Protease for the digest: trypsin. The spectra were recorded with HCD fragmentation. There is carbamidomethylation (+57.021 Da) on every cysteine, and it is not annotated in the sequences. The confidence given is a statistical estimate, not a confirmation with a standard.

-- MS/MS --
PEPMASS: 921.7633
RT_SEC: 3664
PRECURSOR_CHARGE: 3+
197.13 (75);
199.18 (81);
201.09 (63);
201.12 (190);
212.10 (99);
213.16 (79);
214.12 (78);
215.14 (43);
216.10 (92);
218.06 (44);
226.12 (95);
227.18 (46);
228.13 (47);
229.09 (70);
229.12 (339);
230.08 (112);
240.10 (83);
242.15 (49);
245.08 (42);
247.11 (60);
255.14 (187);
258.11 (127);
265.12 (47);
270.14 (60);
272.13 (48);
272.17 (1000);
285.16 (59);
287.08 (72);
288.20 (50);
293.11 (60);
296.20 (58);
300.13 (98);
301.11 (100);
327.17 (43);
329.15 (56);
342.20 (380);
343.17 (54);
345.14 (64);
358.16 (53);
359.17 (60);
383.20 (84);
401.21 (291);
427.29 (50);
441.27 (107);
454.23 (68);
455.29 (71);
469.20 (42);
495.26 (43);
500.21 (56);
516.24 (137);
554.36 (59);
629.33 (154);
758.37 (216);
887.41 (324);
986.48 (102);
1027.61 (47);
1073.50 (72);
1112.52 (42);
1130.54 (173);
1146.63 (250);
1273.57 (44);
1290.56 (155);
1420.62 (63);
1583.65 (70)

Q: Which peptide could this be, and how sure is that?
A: IDILVNNAAEQYECGSVEEIDEPR (almost certain)

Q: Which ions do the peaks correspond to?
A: 199.18 is internal-IL-CO, 201.09 is internal-AE, 201.12 is a2, 213.16 is internal-LV, 214.12 is internal-VN, 218.06 is internal-CG, 227.18 is internal-IL, 229.09 is internal-NN, 229.12 is b2, 240.10 is internal-EQ-H2O, 245.08 is internal-DE, 255.14 is y2-NH3, 258.11 is internal-EQ, 265.12 is internal-YE-CO, 272.13 is internal-AAE, 272.17 is y2, 293.11 is internal-YE, 300.13 is internal-NNA, 329.15 is internal-AEQ, 342.20 is b3, 358.16 is internal-VEE, 383.20 is y3-H2O, 401.21 is y3, 427.29 is a4, 441.27 is internal-DILV, 455.29 is b4, 516.24 is y4, 554.36 is b5, 629.33 is y5, 758.37 is y6, 887.41 is y7, 986.48 is y8, 1073.50 is y9, 1112.52 is y10-H2O, 1130.54 is y10, 1290.56 is y11

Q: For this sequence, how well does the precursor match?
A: The error is -0.9 ppm, given a calculated m/z of 921.7641.

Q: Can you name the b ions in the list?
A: b2, b3, b4 and b5.

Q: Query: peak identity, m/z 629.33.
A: m/z 629.33 is assigned as y5, that is, the last 5 residues (IDEPR), charge 1+.